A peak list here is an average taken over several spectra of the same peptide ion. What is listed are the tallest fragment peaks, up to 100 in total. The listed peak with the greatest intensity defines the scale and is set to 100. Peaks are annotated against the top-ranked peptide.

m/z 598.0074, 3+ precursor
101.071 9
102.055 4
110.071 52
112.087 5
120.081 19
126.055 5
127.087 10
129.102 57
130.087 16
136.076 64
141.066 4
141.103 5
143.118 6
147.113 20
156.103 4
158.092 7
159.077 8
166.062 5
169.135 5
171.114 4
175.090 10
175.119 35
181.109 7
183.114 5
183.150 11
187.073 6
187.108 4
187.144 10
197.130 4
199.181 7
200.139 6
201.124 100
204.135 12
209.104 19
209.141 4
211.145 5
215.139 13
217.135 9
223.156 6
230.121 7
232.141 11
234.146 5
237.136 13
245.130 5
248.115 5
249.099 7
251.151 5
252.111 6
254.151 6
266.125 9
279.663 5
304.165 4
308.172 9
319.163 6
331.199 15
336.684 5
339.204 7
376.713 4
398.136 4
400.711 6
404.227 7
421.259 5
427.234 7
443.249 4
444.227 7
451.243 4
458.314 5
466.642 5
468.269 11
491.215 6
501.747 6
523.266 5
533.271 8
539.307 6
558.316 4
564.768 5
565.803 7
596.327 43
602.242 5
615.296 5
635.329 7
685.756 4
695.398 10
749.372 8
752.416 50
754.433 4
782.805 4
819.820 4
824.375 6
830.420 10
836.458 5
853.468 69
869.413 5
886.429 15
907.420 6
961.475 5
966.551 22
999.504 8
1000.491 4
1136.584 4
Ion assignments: [(175.119, "y1"), (232.141, "y2"), (468.269, "y4"), (539.307, "y5"), (596.327, "y6"), (695.398, "y7"), (752.416, "y8"), (376.713, "y8++"), (853.468, "y9"), (427.234, "y9++"), (966.551, "y10"), (158.092, "y1-NH3"), (451.243, "y4-NH3"), (266.125, "int(GAH)"), (308.172, "int(AHV)"), (443.249, "int(DIIT)"), (110.071, "H immonium"), (112.087, "R-NH3 immonium")]
Best hit: GDLLAKDIITGVGAHVGR - high, 99%
Elemental formula: C78H134N24O24 | Monoisotopic mass: 1791.0003 Da | Bond coverage: 9 of 17 | Order not shown by the fragments: G1-I8, H15-V16

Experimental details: The sample analysed here came from Escherichia coli. Peptide fragmentation: HCD.